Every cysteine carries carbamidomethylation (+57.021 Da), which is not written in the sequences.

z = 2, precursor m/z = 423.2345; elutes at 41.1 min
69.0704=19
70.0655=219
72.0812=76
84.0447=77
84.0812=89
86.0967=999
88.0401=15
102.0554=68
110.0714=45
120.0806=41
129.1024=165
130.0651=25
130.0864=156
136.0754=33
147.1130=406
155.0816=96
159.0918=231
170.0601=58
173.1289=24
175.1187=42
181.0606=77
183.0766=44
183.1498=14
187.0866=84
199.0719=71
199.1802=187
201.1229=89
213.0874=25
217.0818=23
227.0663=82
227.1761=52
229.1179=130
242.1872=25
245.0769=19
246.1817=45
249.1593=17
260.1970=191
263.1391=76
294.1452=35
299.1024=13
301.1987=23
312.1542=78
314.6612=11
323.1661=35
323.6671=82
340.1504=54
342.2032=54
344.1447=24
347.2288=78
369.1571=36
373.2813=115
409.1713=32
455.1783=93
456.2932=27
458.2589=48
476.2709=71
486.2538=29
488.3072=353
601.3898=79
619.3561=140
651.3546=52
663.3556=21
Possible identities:
#1 EDIDLLK (firm)
Modifications: none; Formula: C37H64N8O14; Calculated monoisotopic mass: 844.4542 Da; Error: +0.3 ppm; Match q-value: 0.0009; Source protein: beta-glucosidase (SMACR_02293, A0A8S8ZHS7); Species: Sordaria macrospora; Precursor neutral mass: 844.454 Da; Order taken from the database: E1-D2
Peak assignments: y1 = 147.1130; y2 = 260.1970; y3 = 373.2813; y4 = 488.3072; y5 = 601.3898; y5(2+) = 301.1987; b2 = 245.0769; y1-H2O = 129.1024; y1-NH3 = 130.0864; y2-H2O = 242.1872; b2-H2O = 227.0663; b3-H2O = 340.1504; b4-H2O = 455.1783; a1 = 102.0554; a2 = 217.0818; LL-CO internal = 199.1802; DI-CO internal = 201.1229; LL internal = 227.1761; DI internal = 229.1179; IDL internal = 342.2032; DID internal = 344.1447; imm(E-H2O) = 84.0447; imm(K-NH3) = 84.0812; imm(L/I) = 86.0967; imm(D) = 88.0401

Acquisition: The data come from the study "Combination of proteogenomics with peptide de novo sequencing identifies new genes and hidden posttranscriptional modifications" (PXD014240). The biological source of the sample is Sordaria macrospora. Conditions of this sample: strain: R19027 (wild type); genotype: wild type; genome: PRJNA391581; material: mycelium; time: 7 days; medium: BMM liquid medium; method: trypsin digestion, pH 8. The digesting enzyme was trypsin.